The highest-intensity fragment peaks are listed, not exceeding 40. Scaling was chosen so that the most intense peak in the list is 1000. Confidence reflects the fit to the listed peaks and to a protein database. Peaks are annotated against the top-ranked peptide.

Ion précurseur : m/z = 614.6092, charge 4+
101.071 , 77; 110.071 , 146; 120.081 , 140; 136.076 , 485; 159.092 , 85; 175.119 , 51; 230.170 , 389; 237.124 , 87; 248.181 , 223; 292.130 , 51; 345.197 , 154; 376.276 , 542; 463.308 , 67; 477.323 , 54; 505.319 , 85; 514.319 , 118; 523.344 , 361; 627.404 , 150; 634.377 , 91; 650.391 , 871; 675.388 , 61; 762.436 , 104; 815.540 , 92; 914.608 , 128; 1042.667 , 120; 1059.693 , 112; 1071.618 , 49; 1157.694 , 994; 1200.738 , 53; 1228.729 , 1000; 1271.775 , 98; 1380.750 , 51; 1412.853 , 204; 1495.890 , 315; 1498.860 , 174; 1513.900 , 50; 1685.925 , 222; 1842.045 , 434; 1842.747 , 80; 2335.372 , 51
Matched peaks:
376.276 → y1 +K[TMT6plex]
523.344 → y2 +F
815.540 → b3 +[TMT6plex]-EK[TMT6plex]V
914.608 → b4 +V
1042.667 → b5 +Q
1157.694 → b6 +D
1228.729 → b7 +A
650.391 → b8++ +A
1412.853 → b9 +L
1513.900 → b10 +T
634.377 → y3-NH3
762.436 → y4-NH3
1495.890 → b10-H2O
1200.738 → a7
292.130 → int. YQ
101.071 → imm(Q)
120.081 → imm(F)
136.076 → imm(Y)
230.170 → intact tag
Proposed peptide: [TMT6plex]-EK[TMT6plex]VVQDAALTYQQFK[TMT6plex], secure
Chemical formula: C104[13C]12H186N23[15N]3O31
Theoretical neutral mass: 2454.4091 Da
Precursor mass error: -0.6 ppm
Share of listed intensity explained: 70%
Cleavages seen: 10 of 14
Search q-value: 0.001
Organism: Homo sapiens
Observed mass: 2454.408 Da
Order not fixed by the main ion series: E1-V3, Y11-Q13

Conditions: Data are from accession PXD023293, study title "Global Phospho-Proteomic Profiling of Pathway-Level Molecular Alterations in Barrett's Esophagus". The sample derives from Homo sapiens. Recorded for this sample: material: esophageal biopsy; multiplexed: Barrett's esophagus, paired adjacent normal and non-Barrett's control biopsies. Enzyme used for proteolysis: trypsin. Note that the instrument was Q Exactive HF-X. Processing: isotope clusters collapsed and converted to charge 1; other peaks left as measured.